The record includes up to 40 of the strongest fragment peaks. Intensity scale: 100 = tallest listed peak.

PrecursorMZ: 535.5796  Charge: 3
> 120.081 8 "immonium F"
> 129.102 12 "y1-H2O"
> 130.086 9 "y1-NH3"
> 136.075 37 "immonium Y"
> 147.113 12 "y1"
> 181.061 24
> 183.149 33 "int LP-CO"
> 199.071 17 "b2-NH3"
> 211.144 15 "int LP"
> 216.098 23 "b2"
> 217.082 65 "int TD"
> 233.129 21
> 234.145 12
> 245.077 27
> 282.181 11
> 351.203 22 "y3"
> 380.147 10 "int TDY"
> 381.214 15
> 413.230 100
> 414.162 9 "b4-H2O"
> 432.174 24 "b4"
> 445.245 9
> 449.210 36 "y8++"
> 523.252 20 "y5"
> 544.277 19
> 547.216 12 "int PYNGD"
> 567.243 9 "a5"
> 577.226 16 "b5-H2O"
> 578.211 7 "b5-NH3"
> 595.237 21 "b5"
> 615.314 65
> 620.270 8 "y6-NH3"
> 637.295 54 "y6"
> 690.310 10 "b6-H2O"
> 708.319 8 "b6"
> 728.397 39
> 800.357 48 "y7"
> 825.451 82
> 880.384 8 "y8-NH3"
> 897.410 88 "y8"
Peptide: TNTDYLPYNGDGFK
Confidence: 0.99
Other candidates: none
Mass error: +0.9 ppm | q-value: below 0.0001 | Order taken from the database: T1-N2, T3-D4, G10-D11, G12-F13
Further peaks fit a co-eluting peptide: DEPLAYFSK (2+), giving y2 234.145, b2 245.077, y3 381.214, y4 544.277, y5 615.314, y6 728.397, y7 825.451

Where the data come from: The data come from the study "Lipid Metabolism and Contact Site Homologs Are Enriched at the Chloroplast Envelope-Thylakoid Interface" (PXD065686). The specimen is from Lathyrus oleraceus. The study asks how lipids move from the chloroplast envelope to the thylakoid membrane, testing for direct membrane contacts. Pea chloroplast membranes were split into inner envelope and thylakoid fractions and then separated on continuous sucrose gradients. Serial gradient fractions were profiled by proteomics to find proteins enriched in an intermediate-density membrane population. Digestion protease: trypsin. Measurements were performed with Orbitrap Eclipse as the instrument.